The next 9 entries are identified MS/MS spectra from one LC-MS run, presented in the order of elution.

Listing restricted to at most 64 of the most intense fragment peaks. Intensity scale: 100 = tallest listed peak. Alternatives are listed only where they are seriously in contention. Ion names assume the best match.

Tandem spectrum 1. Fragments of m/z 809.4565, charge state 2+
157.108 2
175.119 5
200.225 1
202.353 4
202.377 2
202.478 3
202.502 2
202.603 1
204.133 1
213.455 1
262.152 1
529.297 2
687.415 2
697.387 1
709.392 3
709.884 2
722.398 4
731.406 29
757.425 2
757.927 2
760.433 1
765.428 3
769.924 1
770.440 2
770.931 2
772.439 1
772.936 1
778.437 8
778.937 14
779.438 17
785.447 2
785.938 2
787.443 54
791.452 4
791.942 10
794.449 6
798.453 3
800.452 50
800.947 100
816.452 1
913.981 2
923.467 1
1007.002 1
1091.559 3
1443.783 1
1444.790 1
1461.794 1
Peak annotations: y1 at 175.119 | y6 at 687.415 | y7 at 816.452 | y13 at 1461.794 | y13++ at 731.406 | b13 at 1443.783 | b13++ at 722.398 | y1-H2O at 157.108 | y7-H2O at 798.453 | y13-NH3 at 1444.790 | parent-H2O++ at 800.452 | parent-NH3++ at 800.947
Plausible peptides: {"RSTITSREIQTAVR": "strong, 90%"}
Apparently also in the isolation window: AEGVRAPNQPAPVEGK, 2+, precursor 810.43. Ions: y2 at 204.133 | y5 at 529.297 | y7 at 697.387 | b9 at 923.467 | b11 at 1091.559

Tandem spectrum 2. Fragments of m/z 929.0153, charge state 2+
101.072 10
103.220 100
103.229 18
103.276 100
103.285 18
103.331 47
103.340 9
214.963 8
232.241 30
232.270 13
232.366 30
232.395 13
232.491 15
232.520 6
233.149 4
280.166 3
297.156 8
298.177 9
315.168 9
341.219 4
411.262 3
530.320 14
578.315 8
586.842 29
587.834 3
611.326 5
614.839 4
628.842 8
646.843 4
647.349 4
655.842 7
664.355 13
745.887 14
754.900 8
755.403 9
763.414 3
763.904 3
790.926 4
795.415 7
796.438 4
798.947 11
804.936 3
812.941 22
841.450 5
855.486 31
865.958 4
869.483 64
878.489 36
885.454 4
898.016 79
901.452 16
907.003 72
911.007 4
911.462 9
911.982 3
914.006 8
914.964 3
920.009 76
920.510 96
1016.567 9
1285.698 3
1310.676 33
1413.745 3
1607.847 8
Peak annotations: y2 at 233.149 | y5 at 530.320 | y10 at 1016.567 | y11++ at 586.842 | b3 at 315.168 | b7 at 841.450 | b10++ at 578.315 | b11++ at 628.842 | b12++ at 664.355 | b14++ at 763.414 | b15++ at 812.941 | b16++ at 869.483 | b3-H2O at 297.156 | b12-NH3 at 1310.676 | b12-NH3++ at 655.842 | b14-NH3++ at 754.900 | b15-NH3 at 1607.847 | parent-H2O++ at 920.009 | parent-NH3++ at 920.510 | PTV-H2O internal at 280.166 | PTV internal at 298.177 | PTVI internal at 411.262 | immonium Q at 101.072 | b14-NH3++ iso1 at 755.403
Plausible peptides: {"VSQLQERTGRTAPTVIT": "very strong, 99%"}

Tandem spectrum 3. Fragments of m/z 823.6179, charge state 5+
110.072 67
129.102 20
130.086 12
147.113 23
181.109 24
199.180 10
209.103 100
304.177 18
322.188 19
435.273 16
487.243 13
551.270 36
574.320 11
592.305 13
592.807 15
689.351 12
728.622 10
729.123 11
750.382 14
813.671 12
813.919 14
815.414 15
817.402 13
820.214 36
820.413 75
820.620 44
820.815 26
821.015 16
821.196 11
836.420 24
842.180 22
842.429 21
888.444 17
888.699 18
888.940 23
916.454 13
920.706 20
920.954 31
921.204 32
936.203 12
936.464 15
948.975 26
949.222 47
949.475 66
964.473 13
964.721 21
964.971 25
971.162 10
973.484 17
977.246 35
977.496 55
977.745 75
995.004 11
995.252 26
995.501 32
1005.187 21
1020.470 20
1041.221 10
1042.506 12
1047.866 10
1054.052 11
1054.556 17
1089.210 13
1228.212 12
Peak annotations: y1 at 147.113 | y5 at 574.320 | y6 at 689.351 | y7 at 836.420 | y8 at 973.484 | y8++ at 487.243 | y10++ at 551.270 | y29+++ at 1089.210 | b2 at 209.103 | b3 at 322.188 | b4 at 435.273 | b7 at 750.382 | b27+++ at 1005.187 | b29+++ at 1047.866 | y1-H2O at 129.102 | y1-NH3 at 130.086 | b3-H2O at 304.177 | a2 at 181.109 | parent-NH3^5 at 820.214 | immonium H at 110.072 | parent-NH3^5 iso1 at 820.413 | parent-NH3^5 iso2 at 820.620 | parent-NH3^5 iso3 at 820.815
Plausible peptides: {"HALLEADVAAHQDRIDGITIQARQFQDAGHFDAENIK": "strong, 90%"}

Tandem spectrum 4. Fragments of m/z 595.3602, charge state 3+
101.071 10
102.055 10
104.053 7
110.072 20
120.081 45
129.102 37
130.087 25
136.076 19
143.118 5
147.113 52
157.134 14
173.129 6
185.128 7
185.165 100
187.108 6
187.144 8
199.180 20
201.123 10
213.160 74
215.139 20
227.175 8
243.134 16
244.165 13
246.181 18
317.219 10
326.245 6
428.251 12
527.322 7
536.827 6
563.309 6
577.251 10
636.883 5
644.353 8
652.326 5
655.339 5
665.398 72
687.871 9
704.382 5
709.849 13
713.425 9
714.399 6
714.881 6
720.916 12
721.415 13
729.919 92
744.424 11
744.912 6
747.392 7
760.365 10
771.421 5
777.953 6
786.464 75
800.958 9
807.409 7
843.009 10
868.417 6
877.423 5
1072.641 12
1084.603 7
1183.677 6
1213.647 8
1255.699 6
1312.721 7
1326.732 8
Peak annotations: y1 at 147.113 | y2 at 246.181 | y3 at 317.219 | y10 at 1072.641 | y10++ at 536.827 | y12++ at 636.883 | y13++ at 665.398 | y14++ at 729.919 | y15++ at 786.464 | y16++ at 843.009 | b2 at 213.160 | b3 at 326.245 | y1-H2O at 129.102 | y1-NH3 at 130.087 | y14-H2O++ at 720.916 | y14-NH3++ at 721.415 | y15-NH3++ at 777.953 | a2 at 185.165 | IA-CO internal at 157.134 | SI-CO internal at 173.129 | IA internal at 185.128 | SV internal at 187.108 | LI-CO internal at 199.180 | SI internal at 201.123 | IE-CO internal at 215.139 | LI internal at 227.175 | IE internal at 243.134 | immonium E at 102.055
Plausible peptides: {"VLIEGSINSVRVSIAVK": "very strong, 99%"}

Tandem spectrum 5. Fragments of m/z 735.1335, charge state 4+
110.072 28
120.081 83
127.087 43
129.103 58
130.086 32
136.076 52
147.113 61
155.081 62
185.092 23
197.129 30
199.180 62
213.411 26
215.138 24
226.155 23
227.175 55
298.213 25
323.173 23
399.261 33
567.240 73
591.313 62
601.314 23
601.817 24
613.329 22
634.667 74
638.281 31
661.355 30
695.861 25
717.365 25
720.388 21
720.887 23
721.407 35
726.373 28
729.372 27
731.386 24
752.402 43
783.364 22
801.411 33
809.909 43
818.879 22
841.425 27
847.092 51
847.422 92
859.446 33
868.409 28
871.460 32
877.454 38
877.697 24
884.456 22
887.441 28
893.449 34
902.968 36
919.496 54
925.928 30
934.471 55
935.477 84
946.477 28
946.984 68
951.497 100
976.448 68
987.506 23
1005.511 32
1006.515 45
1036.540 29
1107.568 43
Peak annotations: y1 at 147.113 | y5 at 591.313 | y12++ at 695.861 | y13++ at 752.402 | y14++ at 809.909 | y15++ at 859.446 | y16++ at 902.968 | y17++ at 951.497 | y17+++ at 634.667 | y23+++ at 847.092 | b2 at 227.175 | b3 at 298.213 | b4 at 399.261 | b10 at 1036.540 | y1-H2O at 129.103 | y1-NH3 at 130.086 | y14-NH3++ at 801.411 | y17-CH4SO++ at 919.496 | a2 at 199.180 | PPQ internal at 323.173 | PPQED internal at 567.240 | PPQEDA internal at 638.281 | immonium Y at 136.076 | y23+++ iso1 at 847.422
Plausible peptides: {"ILATPPQEDAPSVDIANIRM(ox)PTPPSYK": "strong, 90%"}

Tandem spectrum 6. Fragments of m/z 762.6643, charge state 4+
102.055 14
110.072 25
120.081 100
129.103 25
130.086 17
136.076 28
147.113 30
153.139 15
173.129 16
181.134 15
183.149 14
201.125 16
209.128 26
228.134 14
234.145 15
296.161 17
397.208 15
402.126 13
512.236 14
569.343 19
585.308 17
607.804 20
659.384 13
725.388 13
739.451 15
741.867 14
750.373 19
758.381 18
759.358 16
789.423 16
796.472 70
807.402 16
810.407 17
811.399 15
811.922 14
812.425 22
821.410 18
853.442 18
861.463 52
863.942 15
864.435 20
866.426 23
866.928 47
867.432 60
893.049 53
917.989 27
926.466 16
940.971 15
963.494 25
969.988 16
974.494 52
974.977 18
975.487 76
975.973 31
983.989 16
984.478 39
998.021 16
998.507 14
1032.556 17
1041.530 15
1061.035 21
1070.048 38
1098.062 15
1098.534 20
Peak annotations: y1 at 147.113 | y5 at 569.343 | y7 at 739.451 | y8 at 796.472 | b13++ at 811.922 | b14++ at 861.463 | b15++ at 917.989 | b17++ at 998.021 | b18++ at 1041.530 | b19++ at 1070.048 | b22+++ at 789.423 | y1-H2O at 129.103 | y1-NH3 at 130.086 | b19-H2O++ at 1061.035 | GLG internal at 228.134 | immonium E at 102.055 | immonium H at 110.072 | immonium Y at 136.076 | b13++ iso1 at 812.425
Plausible peptides: {"WLLQHTEYRPQVAVICGSGLGGLTAHLK": "strong, 90%"}

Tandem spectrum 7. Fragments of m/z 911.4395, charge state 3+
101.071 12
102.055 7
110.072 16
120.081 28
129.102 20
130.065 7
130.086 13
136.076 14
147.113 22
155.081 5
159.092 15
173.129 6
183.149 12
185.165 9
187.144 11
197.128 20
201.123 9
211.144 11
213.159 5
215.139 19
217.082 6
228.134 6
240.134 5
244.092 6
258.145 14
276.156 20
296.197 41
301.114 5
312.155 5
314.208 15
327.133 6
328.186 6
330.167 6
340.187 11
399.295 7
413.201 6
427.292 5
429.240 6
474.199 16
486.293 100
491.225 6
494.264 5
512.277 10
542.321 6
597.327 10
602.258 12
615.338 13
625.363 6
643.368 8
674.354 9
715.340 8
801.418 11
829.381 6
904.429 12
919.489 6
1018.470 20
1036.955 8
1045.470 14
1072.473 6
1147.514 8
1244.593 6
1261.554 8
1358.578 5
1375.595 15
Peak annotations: y1 at 147.113 | y2 at 276.156 | y4 at 486.293 | y5 at 615.338 | y6 at 801.418 | y7 at 904.429 | y8 at 1018.470 | y9 at 1147.514 | y10 at 1261.554 | y11 at 1375.595 | y18++ at 1045.470 | b2 at 215.139 | b3 at 314.208 | b4 at 427.292 | b5 at 542.321 | b6 at 643.368 | y1-H2O at 129.102 | y1-NH3 at 130.086 | y2-H2O at 258.145 | y5-H2O at 597.327 | y11-NH3 at 1358.578 | y18-NH3++ at 1036.955 | b2-H2O at 197.128 | b3-H2O at 296.197 | b6-H2O at 625.363 | a2 at 187.144 | a4 at 399.295 | PG internal at 155.081 | TV-CO internal at 173.129 | PI-CO internal at 183.149 | VI-CO internal at 185.165 | TV internal at 201.123 | PI internal at 211.144 | VI internal at 213.159 | DT internal at 217.082 | IN internal at 228.134 | DQ internal at 244.092 | GDQ internal at 301.114 | IDT-H2O internal at 312.155 | VID internal at 328.186 | IDT internal at 330.167 | EPI internal at 340.187 | PGFGD internal at 474.199 | PGFGDQ internal at 602.258 | immonium Q at 101.071 | immonium E at 102.055 | immonium F at 120.081 | immonium W at 159.092
Plausible peptides: {"LTVIDTPGFGDQINNENCWEPIEK": "very strong, 99%"}

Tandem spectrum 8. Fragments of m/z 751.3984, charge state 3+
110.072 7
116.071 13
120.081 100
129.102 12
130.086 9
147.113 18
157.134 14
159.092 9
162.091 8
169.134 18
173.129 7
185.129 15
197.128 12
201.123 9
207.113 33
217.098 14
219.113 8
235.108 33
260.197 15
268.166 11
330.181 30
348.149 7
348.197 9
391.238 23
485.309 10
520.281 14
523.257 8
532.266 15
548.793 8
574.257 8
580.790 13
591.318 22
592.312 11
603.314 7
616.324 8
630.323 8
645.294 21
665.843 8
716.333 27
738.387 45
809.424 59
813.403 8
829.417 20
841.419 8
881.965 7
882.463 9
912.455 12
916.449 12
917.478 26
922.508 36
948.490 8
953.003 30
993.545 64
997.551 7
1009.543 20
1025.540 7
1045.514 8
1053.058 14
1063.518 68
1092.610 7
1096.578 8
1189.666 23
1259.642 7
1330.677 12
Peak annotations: y1 at 147.113 | y2 at 260.197 | y3 at 391.238 | y4 at 520.281 | y6 at 738.387 | y7 at 809.424 | y8 at 922.508 | y9 at 993.545 | y10 at 1092.610 | y11 at 1189.666 | y16++ at 881.965 | y17++ at 917.478 | y18++ at 953.003 | y19++ at 1009.543 | y20++ at 1053.058 | b2 at 235.108 | b6 at 591.318 | b9 at 948.490 | b10 at 1063.518 | b10++ at 532.266 | b11++ at 580.790 | b12 at 1259.642 | b12++ at 630.323 | b13 at 1330.677 | b13++ at 665.843 | y1-H2O at 129.102 | y1-NH3 at 130.086 | b2-H2O at 217.098 | b3-H2O at 330.181 | b10-H2O at 1045.514 | b10-H2O++ at 523.257 | a2 at 207.113 | LA-CO internal at 157.134 | PV-CO internal at 169.134 | SL-CO internal at 173.129 | LA internal at 185.129 | PV internal at 197.128 | SL internal at 201.123 | AF internal at 219.113 | PVA internal at 268.166 | immonium F at 120.081 | y16++ iso1 at 882.463
Plausible peptides: {"FSLAATRSNDPVALAFAEMLK": "very strong, 99%"}

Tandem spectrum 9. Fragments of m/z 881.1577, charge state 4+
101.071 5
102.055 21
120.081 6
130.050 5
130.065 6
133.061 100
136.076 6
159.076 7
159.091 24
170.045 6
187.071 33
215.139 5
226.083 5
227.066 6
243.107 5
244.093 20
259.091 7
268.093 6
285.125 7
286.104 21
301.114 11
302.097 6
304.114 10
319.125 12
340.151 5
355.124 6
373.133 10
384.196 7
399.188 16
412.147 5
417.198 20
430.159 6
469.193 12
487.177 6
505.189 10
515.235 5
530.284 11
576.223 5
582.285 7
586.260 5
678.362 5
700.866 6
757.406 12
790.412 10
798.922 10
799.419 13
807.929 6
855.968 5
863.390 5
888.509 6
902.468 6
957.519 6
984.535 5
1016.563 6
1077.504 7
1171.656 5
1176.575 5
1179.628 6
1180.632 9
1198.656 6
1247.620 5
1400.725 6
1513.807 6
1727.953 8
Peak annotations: y1 at 133.061 | y3 at 319.125 | y5 at 505.189 | y6 at 576.223 | b3 at 304.114 | b4 at 417.198 | b5 at 530.284 | b8 at 902.468 | b10 at 1171.656 | b12 at 1400.725 | b12++ at 700.866 | b13 at 1513.807 | b13++ at 757.406 | b14++ at 807.929 | b15 at 1727.953 | b16++ at 957.519 | y2-H2O at 244.093 | y3-H2O at 301.114 | y3-NH3 at 302.097 | y4-H2O at 430.159 | y5-H2O at 487.177 | b3-H2O at 286.104 | b4-H2O at 399.188 | b14-H2O++ at 798.922 | b14-NH3++ at 799.419 | b15-NH3++ at 855.968 | EG-CO internal at 159.076 | EG internal at 187.071 | TL internal at 215.139 | NQ internal at 243.107 | immonium Q at 101.071 | immonium E at 102.055 | immonium W at 159.091
Plausible peptides: {"DSTLIMQLLRDNLTLWTSENQGDEGDAGEGEN": "strong, 90%"}

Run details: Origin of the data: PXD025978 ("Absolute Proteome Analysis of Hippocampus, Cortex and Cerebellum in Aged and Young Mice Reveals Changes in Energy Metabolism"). The sample material stems from Mus musculus. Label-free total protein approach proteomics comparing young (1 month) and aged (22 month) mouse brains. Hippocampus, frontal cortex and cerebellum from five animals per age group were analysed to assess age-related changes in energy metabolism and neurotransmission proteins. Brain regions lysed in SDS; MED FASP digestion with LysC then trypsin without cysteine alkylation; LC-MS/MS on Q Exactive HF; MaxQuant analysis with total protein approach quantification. Recorded for this sample: strain: C57BL/10J; extract: SDS lysate, MED FASP LysC and trypsin digest. The digest was prepared with trypsin. For these measurements the instrument was Q Exactive HF and fragmentation was done by HCD.